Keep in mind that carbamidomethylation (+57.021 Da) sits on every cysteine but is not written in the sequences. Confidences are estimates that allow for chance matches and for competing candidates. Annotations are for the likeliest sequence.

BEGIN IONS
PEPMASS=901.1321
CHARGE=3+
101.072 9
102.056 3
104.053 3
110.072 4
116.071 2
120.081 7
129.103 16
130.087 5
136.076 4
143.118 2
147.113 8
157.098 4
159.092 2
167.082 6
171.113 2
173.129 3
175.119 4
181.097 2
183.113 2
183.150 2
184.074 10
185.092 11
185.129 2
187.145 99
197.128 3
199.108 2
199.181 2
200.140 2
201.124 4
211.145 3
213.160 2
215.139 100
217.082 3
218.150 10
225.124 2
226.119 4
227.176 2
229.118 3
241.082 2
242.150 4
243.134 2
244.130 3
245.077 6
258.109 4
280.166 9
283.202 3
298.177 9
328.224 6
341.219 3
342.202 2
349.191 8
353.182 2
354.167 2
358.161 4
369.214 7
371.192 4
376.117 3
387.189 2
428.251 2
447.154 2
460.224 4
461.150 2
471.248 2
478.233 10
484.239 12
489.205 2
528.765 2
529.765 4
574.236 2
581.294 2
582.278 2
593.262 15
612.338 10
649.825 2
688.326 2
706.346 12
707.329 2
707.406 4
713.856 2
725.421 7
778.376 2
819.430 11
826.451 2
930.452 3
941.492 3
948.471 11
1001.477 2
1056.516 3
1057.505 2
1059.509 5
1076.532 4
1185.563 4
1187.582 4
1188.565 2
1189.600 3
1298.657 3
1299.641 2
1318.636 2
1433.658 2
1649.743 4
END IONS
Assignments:
147.113 y1
218.150 y2
349.191 y3
478.233 y4
593.262 y5
706.346 y6
819.430 y7
948.471 y8
1076.532 y9
1189.600 y10
1649.743 y14
1187.582 y21++
215.139 b2
328.224 b3
129.103 y1-H2O
130.087 y1-NH3
200.140 y2-H2O
201.124 y2-NH3
460.224 y4-H2O
688.326 y6-H2O
930.452 y8-H2O
1059.509 y9-NH3
529.765 y9-H2O++
197.128 b2-H2O
187.145 a2
157.098 internal PS-CO
167.082 internal PS-H2O
183.150 internal IP-CO
185.092 internal PS
185.129 internal LA
199.181 internal LI-CO
211.145 internal IP
217.082 internal TD
225.124 internal EL-H2O
227.176 internal LI
229.118 internal LD
242.150 internal LQ
243.134 internal EL
244.130 internal DK
245.077 internal DE
258.109 internal QE
280.166 internal IPS-H2O
298.177 internal IPS
342.202 internal LLD
353.182 internal ELQ-H2O
358.161 internal DEL
369.214 internal PSLA
371.192 internal ELQ
376.117 internal DEM
387.189 internal SLAD
428.251 internal LADK
447.154 internal DEMA
461.150 internal TDDE
471.248 internal ELLD
484.239 internal PSLAD
489.205 internal LDEM
612.338 internal PSLADK
101.072 Q immonium
102.056 E immonium
104.053 M immonium
Ranking:
1. TLIPSLADKITDDELQELLDEMAK: almost certain
Elemental formula: C117H197N27O43S; Theoretical neutral mass: 2700.3779 Da; Intensity explained: 81%; From protein: DNA-directed RNA polymerase II polypeptide (NCU09378, Q7SCW6); Location: 119-142; Residues whose order the peaks leave open: T1-L2, P4-I10, T11-E14

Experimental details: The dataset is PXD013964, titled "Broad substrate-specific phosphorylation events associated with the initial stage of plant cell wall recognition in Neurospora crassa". Biological source: Neurospora crassa. Sample details: strain: FGSC 2489; genotype: wild type; medium: Vogel's salts, pre-grown on 2% sucrose; treatment: D-galacturonic acid + L-rhamnose; dose: 1 mM each; time: 2 minute. Digestion protease: trypsin. Acquired on Q Exactive.